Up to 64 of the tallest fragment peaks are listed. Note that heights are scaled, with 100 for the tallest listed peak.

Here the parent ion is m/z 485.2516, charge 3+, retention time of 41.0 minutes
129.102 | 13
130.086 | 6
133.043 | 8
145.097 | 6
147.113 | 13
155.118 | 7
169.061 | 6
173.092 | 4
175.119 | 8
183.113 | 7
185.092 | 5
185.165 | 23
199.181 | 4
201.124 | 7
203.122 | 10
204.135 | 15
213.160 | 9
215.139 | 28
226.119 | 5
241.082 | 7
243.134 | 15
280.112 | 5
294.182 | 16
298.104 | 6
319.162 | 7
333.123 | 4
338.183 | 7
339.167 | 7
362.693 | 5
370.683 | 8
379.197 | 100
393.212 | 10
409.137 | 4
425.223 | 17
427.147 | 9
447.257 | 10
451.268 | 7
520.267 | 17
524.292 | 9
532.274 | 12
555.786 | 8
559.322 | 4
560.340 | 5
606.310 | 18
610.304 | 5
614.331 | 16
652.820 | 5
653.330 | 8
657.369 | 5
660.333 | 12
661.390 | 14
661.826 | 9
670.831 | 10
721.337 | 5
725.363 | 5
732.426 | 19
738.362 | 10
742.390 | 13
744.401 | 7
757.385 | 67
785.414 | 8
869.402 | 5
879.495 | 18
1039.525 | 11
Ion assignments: y1-H2O = 129.10, y1-NH3 = 130.09, imm(C(cam)) = 133.04, y1 = 147.11, y2 = 204.14, a2 = 215.14, b2 = 243.13, y3 = 319.16, internal TAC(cam) = 333.12, y4 = 447.26, y9^2+ = 520.27, y10^2+ = 555.79, y5 = 560.34, y11^2+ = 606.31, y6 = 661.39, y12-H2O^2+ = 661.83, y12^2+ = 670.83, y7 = 732.43, y8 = 879.50, y9 = 1039.53
Shortlist:
#1 IETAC(cam)FATIKDGK (confidence 99%)
Modifications: carbamidomethylation on C5
Molecular formula: C63H104N16O21S
Monoisotopic mass: 1452.7283 Da
Precursor error: +3.2 ppm
Share of listed intensity explained: 33%
Backbone bonds with an ion: 12 of 12
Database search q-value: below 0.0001
Precursor neutral mass: 1452.733 Da
Residues whose order the peaks leave open: none

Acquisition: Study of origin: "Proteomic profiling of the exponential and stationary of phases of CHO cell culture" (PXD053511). Species: Cricetulus griseus. Conditions of this sample: strain: CHO-K1GS (non-antibody producing); material: cell pellet; medium: CD FortiCHO with 4 mM L-glutamine; treatment: cycloheximide before harvest; dose: 100 µg/ml for 5 min; time: 96 h (exponential phase). Proteins were digested with trypsin. The instrument in this experiment was Orbitrap Eclipse; ions were fragmented by HCD.